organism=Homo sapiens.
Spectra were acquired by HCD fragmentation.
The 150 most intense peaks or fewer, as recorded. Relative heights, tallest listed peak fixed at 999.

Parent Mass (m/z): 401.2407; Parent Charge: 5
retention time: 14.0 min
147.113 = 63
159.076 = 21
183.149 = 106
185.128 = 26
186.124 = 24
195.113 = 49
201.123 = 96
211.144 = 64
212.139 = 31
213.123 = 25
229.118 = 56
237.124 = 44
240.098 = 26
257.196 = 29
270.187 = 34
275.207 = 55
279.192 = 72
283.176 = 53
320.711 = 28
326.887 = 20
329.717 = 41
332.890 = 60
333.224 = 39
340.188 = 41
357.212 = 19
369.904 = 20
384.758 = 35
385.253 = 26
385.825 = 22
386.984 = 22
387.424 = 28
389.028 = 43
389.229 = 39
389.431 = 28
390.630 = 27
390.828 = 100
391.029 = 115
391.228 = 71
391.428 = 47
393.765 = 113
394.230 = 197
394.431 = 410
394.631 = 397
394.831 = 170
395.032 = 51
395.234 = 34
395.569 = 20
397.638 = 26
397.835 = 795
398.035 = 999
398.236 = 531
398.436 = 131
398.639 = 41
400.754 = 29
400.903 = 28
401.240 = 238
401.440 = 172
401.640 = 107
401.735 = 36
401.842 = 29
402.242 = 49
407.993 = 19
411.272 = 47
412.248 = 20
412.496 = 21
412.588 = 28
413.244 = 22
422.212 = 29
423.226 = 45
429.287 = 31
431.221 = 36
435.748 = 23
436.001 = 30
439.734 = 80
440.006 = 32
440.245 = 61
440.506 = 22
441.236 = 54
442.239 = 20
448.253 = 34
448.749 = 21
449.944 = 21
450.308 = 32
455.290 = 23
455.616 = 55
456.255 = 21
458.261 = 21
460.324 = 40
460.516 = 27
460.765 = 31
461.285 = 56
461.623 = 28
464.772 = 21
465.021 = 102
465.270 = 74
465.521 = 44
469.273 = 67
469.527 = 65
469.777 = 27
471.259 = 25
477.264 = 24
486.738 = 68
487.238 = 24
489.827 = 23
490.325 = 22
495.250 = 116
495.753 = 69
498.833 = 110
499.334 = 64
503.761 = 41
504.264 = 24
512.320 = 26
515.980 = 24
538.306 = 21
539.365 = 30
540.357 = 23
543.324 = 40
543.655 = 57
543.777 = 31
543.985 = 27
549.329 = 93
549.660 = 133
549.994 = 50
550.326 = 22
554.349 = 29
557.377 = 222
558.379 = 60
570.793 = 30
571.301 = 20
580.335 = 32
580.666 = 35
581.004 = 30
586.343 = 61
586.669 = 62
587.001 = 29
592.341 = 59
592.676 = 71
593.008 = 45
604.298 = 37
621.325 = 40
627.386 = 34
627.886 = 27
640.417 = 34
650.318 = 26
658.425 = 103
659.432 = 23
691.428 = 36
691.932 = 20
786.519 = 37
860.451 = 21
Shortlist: {"KVETYKEQPLKTPGKKK": "99%"}
Mods: none
Molecular formula: C91H156N24O26
Matched intensity: 59%
Cleavages seen: 14 of 16
Species: Homo sapiens
Precursor neutral mass: 2001.167 Da
Order not shown by the fragments: K1-V2, G14-K15
Matched peaks:
ion	m/z
y1	147.113
b2-NH3	211.144
y2-H2O	257.196
y2	275.207
y5++	279.192
internal PGK	283.176
y6-H2O++	320.711
y6++	329.717
y9+++	332.890
y9+++ isotope	333.224
b3-NH3	340.188
b3	357.212
y7-H2O++	384.758
y7-NH3++	385.253
y7++	393.765
parent-H2O^5	397.638
parent-NH3^5	397.835
parent-NH3^5 isotope	398.035
parent-NH3^5 2nd isotope	398.236
parent-NH3^5 3rd isotope	398.436
parent^5	401.240
parent^5 isotope	401.440
parent^5 2nd isotope	401.640
parent^5 3rd isotope	401.842
internal PGKK	411.272
b7-NH3++	431.221
b7++	439.734
b4-H2O	440.245
b4-NH3	441.236
b4-NH3 isotope	442.239
y8++	450.308
b4	458.261
y4	460.324
y12+++	461.285
y12+++ isotope	461.623
y9-H2O++	489.827
y9-H2O++ isotope	490.325
b8-NH3++	495.250
b8-NH3++ isotope	495.753
y9++	498.833
y9++ isotope	499.334
b8++	503.761
b8++ isotope	504.264
y5-NH3	540.357
b9-NH3++	543.777
y14+++	549.329
y14+++ isotope	549.660
y14+++ 2nd isotope	549.994
y14+++ 3rd isotope	550.326
y10-NH3++	554.349
y5	557.377
y5 isotope	558.379
y15+++	592.341
y15+++ isotope	592.676
y15+++ 2nd isotope	593.008
b5-NH3	604.298
b5	621.325
y11++	627.386
y11++ isotope	627.886
y6-H2O	640.417
y6	658.425
y6 isotope	659.432
y12++	691.428
y12++ isotope	691.932
y7	786.519
b7-H2O	860.451